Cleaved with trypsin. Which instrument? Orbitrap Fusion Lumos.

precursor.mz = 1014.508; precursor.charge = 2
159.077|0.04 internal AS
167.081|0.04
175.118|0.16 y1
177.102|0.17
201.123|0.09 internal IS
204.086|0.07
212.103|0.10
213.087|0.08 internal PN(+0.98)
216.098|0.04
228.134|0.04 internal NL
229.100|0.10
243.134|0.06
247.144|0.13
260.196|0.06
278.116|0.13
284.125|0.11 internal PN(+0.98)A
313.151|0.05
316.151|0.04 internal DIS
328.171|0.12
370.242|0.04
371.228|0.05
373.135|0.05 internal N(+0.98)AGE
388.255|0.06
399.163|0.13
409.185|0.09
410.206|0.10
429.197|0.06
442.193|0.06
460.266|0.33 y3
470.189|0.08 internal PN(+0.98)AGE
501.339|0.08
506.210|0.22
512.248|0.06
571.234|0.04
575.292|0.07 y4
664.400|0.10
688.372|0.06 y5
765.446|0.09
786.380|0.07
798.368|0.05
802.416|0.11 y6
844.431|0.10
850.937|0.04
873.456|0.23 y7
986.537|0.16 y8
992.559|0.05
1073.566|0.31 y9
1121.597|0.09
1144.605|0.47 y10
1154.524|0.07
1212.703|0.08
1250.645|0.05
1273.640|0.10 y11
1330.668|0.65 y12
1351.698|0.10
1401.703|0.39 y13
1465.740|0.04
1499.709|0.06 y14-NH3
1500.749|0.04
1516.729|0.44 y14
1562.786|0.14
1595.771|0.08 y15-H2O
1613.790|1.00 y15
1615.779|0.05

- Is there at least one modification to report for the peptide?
  Yes. Reportable: deamidation on N6.

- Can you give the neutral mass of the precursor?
  2027.001 Da, found by subtracting 1.00728 from the m/z and multiplying the difference by 2.

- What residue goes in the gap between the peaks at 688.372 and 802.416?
  The difference is 114.044, which corresponds to asparagine (N), residue mass 114.043.

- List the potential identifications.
  VDISPN(+0.98)AGEASLANLDWVR, 0.99

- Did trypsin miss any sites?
  Zero missed sites.

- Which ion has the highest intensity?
  m/z 1613.790 represents y15, namely the last 15 residues (PNAGEASLANLDWVR), charge 1+.

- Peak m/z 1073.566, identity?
  The peak at m/z 1073.566 comes from y9, that is, the last 9 residues (SLANLDWVR), charge 1+.